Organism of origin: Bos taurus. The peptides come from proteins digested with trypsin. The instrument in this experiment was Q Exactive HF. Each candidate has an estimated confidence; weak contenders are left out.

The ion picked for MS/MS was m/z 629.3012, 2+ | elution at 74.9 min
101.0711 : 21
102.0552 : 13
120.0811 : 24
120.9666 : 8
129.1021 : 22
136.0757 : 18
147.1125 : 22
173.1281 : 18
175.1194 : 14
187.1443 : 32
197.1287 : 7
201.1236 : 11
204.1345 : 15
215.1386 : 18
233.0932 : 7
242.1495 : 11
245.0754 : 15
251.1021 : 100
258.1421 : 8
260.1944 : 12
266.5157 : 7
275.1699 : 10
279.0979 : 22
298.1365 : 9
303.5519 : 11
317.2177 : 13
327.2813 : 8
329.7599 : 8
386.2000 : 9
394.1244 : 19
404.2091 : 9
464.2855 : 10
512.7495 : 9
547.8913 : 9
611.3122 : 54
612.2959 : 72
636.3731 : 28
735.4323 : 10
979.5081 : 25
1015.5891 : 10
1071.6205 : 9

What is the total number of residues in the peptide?
A total of 11 residues.

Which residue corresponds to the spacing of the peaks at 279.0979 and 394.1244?
gap=115.0265; residue=aspartate (D); residue mass=115.0269

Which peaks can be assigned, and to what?
mz,ion
147.1125,y1 +K
204.1345,y2 +G
317.2177,y3 +L
464.2855,y4 +F
636.3731,y6 +TA
735.4323,y7 +V
979.5081,y9 +DE
279.0979,b2 +DY
394.1244,b3 +D
129.1021,y1-H2O
251.1021,a2
173.1281,int(VT-CO)
201.1236,int(VT)
245.0754,int(DE)
102.0552,imm. E
120.0811,imm. F
136.0757,imm. Y

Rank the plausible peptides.
DYDEVTAFLGK [almost certain]

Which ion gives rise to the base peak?
m/z 251.1021 is due to a2, that is, the first 2 residues (DY), charge 1+, minus CO.

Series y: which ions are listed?
y1, y2, y3, y4, y6, y7 and y9.

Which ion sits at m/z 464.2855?
The peak at m/z 464.2855 is y4: the last 4 residues (FLGK), charge 1+.

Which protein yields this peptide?
Solute carrier family 22 member 4 (SLC22A4, E1BEU0), residues 3 to 13.